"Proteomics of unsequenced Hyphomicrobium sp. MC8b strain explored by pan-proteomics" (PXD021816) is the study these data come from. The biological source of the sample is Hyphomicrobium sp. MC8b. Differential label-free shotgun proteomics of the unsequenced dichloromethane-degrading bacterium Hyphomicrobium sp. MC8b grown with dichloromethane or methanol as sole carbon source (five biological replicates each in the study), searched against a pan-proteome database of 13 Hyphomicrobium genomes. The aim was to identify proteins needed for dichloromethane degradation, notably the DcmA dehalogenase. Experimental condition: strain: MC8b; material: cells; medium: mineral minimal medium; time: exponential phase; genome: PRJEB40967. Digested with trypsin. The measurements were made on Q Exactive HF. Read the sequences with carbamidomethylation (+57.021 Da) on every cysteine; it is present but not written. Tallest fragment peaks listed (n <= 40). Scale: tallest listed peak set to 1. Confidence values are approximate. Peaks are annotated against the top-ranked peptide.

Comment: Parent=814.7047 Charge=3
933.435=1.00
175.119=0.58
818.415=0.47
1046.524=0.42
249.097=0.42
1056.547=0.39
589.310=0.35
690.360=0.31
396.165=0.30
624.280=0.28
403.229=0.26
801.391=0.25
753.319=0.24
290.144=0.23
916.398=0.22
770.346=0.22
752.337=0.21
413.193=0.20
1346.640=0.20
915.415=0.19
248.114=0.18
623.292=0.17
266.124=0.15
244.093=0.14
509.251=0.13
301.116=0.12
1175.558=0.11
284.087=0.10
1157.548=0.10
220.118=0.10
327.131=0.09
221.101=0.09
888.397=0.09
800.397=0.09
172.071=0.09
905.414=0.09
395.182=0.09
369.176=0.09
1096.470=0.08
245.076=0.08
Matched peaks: internal-GN = 172.07; y1 = 175.12; internal-NE = 244.09; internal-DE = 245.08; b2-18 = 248.11; b2-17 = 249.10; b2 = 266.12; y2 = 290.14; internal-GNE = 301.12; internal-YY = 327.13; b3-18 = 395.18; b3-17 = 396.17; y3 = 403.23; b3 = 413.19; b4-17 = 509.25; y4 = 589.31; b5-18 = 623.29; b5-17 = 624.28; y5 = 690.36; b6-18 = 752.34; b6-17 = 753.32; b6 = 770.35; y6-18 = 800.40; y6-17 = 801.39; y6 = 818.42; y7 = 933.44; y8 = 1046.52; b8 = 1096.47; y9-18 = 1157.55; y9 = 1175.56; y11 = 1346.64
Putative IDs:
1. QHFIDEYYGNELDQTWLDR, 99%
Molecular formula: C110H152N28O36
Matched intensity: 85%
Cleavages seen: 13 of 18
Measured neutral mass: 2441.092 Da
Residues whose order the peaks leave open: Q1-H2, I4-E6, G9-N10